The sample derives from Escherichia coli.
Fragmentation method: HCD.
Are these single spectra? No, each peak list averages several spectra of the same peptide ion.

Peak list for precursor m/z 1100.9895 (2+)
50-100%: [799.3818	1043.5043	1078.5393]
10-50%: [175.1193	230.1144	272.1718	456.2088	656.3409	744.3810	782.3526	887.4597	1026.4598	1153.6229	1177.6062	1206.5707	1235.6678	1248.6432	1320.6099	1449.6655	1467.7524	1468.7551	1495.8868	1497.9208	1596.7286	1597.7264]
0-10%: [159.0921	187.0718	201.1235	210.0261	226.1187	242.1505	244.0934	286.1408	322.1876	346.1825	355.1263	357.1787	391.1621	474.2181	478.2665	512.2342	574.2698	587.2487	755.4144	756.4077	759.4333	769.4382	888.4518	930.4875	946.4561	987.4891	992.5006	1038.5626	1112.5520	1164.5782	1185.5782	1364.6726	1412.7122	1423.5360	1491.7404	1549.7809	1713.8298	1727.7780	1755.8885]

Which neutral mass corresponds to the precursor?
2199.964 Da. Working: subtract the proton mass 1.00728 from the m/z, then multiply by 2.

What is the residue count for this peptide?
Length: 19 residues.

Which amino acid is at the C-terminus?
Residue: arginine (R).

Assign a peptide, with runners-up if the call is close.
STVDAMFENYPFPQNNGNR (0.99)

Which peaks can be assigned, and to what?
175.12 (y1), 286.14 (internal-VDA), 346.18 (y3), 391.16 (internal-FEN), 456.21 (b5-H2O), 474.22 (b5), 574.27 (y5), 587.25 (b6-H2O), 782.35 (y7-NH3), 799.38 (y7), 946.46 (y8), 1026.46 (y9-NH3), 1043.50 (y9), 1206.57 (y10), 1320.61 (y11), 1449.67 (y12), 1596.73 (y13), 1597.73 (y13 isotope), 1727.78 (y14)